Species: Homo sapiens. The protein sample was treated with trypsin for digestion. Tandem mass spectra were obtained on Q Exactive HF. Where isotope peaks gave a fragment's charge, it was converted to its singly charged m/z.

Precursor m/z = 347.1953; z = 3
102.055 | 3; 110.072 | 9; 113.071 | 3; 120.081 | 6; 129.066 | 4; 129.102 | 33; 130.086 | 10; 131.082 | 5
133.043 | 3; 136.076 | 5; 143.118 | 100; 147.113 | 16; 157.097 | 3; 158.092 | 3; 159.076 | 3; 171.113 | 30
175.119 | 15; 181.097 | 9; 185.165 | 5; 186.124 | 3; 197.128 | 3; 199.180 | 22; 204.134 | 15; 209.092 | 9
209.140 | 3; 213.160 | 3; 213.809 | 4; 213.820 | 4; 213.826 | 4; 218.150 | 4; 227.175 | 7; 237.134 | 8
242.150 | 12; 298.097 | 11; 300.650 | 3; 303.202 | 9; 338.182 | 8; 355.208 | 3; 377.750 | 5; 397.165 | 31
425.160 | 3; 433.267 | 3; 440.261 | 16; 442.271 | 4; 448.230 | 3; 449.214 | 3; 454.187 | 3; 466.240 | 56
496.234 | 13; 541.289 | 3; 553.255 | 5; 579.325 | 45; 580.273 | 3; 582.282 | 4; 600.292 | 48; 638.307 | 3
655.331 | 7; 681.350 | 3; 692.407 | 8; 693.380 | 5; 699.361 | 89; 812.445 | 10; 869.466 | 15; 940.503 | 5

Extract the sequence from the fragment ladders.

The uncharged mass of the precursor at m/z 347.1953 (3+) is 1038.564 Da.

The y ions, taken from the C-terminus, build up from water plus a proton (19.018):
y1 147.113: +128.095 = K
y2 204.134: +57.021 = G
y3 303.202: +99.068 = V
y4 440.261: +137.059 = H
y5 600.292: +160.031 = C(+57.02)
y6 699.361: +99.069 = V
y7 812.445: +113.084 = L/I
y8 869.466: +57.021 = G
y9 940.503: +71.037 = A
From the last y ion to the intact peptide (MH+): 99.07 = V

Calculated mass 1038.564 Da; matched peptide VAGIVC[Carbamidomethyl]HVGK. Note that the steps do not separate L from I.

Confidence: 99%
Explained peaks: 110.072: imm(H); 129.066: int AG; 129.102: y1-H2O; 130.086: y1-NH3; 133.043: imm(C(cam)); 143.118: a2; 147.113: y1; 157.097: int VG; 171.113: b2; 185.165: int IV-CO; 186.124: y2-H2O; 204.134: y2; 209.140: int HV-CO; 213.160: int IV; 237.134: int HV; 242.150: int AGI; 298.097: int C[Carbamidomethyl]H; 300.650: y5(2+); 303.202: y3; 397.165: int VC[Carbamidomethyl]H; 440.261: y4; 454.187: int C[Carbamidomethyl]HVG; 496.234: int VC[Carbamidomethyl]HV; 600.292: y5; 699.361: y6; 812.445: y7; 869.466: y8; 940.503: y9